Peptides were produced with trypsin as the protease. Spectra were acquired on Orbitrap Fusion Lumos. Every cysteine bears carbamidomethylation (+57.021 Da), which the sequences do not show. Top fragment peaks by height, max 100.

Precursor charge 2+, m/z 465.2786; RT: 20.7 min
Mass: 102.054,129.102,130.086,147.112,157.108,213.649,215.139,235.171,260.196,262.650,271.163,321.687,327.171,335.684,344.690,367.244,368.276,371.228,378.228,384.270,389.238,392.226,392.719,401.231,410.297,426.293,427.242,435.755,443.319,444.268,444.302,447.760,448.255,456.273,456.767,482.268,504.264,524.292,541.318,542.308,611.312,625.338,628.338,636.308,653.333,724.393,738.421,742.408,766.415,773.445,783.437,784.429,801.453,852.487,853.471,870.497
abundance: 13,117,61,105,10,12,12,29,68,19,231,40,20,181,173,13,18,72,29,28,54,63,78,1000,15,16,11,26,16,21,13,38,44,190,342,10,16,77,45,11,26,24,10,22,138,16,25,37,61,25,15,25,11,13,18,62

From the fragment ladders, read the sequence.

Neutral mass 928.543 Da (precursor m/z 465.2786, 2+).

y series, C-terminal residue first, counted from water plus a proton (19.018):
y1 147.112: +128.094 = K
y2 260.196: +113.084 = L/I
y3 389.238: +129.042 = E
y4 504.264: +115.026 = D
y6 773.445: +269.181 = tentatively L/I + R, order unknown
What remains between the final y ion and the whole peptide (MH+)? 156.10 = R

In the b series, reading runs from the N-terminus and begins at a proton (1.007):
b ion 426.293: +425.286 = a gap, left open
b ion 541.318: +115.025 = D
b ion 783.437: +242.119 = tentatively E + L/I, or K + N, or N + Q, order unknown
Subtracting water and the last b ion from MH+: 128.10 = K

Combined: R[269.181 Da]DELK. These steps give only the mass of each gap. Leu and Ile weigh the same, so both are written L.

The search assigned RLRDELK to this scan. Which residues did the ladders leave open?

The gap of 269.181 is LR, calculated 269.185.
Calculated mass 928.545 Da; observed 928.543 Da.

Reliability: 98%
Peaks accounted for: 456.767 precursor-NH3^2+; 271.163 b4^2+; 456.273 precursor-H2O^2+; 335.684 b5^2+; 653.333 b5-NH3; 129.102 y1-H2O; 147.112 y1; 524.292 b4-NH3; 371.228 y3-H2O; 260.196 y2; 392.226 b6^2+; 130.086 y1-NH3; 766.415 b6-NH3; 389.238 y3; 541.318 b4; 773.445 y6; 327.171 b5-NH3^2+; 262.650 b4-NH3^2+; 426.293 b3; 504.264 y4; 783.437 b6; 102.054 E immonium